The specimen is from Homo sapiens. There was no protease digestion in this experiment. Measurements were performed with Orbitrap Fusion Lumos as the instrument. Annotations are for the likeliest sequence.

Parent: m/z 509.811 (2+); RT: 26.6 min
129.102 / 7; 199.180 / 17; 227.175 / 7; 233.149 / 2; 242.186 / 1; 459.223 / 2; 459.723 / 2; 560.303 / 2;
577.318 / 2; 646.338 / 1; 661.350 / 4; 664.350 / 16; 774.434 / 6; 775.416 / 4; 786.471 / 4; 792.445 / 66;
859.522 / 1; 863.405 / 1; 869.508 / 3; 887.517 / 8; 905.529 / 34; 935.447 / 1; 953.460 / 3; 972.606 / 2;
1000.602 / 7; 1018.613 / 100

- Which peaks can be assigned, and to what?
    233.149 y2
  577.318 y5
  664.350 y6
  792.445 y7
  905.529 y8
  227.175 b2
  786.471 b7
  887.517 b8
  646.338 y6-H2O
  774.434 y7-H2O
  775.416 y7-NH3
  869.508 b8-H2O
  199.180 a2
  859.522 a8
  1018.613 p
  242.186 int(LK)

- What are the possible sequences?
  ILKSKTDTL 0.99